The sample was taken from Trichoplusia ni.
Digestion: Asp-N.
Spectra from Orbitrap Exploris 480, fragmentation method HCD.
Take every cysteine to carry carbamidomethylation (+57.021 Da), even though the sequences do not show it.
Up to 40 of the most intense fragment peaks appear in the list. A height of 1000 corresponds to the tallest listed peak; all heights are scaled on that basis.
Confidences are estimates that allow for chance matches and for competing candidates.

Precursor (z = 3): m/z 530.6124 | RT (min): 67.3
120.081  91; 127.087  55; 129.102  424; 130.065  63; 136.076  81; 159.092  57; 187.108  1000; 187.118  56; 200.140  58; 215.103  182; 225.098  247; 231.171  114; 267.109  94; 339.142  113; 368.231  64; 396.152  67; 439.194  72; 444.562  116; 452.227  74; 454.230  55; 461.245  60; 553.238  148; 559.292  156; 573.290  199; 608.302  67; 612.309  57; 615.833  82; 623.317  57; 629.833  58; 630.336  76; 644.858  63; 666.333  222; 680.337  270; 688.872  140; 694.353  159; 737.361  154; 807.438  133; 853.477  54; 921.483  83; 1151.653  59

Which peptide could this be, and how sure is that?
DVSHNIAKVEEHIV (0.99)

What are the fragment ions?
187.108 is a2 | 200.140 is AK internal | 215.103 is b2 | 225.098 is SH internal | 231.171 is y2 | 267.109 is EH internal | 339.142 is SHN internal | 368.231 is y3 | 396.152 is EEH internal | 439.194 is b4 | 452.227 is SHNI internal | 553.238 is b5 | 608.302 is y5-H2O | 644.858 is y11(2+) | 680.337 is b12(2+) | 737.361 is b7 | 853.477 is y7 | 1151.653 is y10

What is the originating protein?
RNA-splicing ligase RtcB homolog (LOC113508025, A0A7E5X325), residues 351 to 364.

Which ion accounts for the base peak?
Peak m/z 187.108 -> a2: the first 2 residues (DV), charge 1+, minus CO.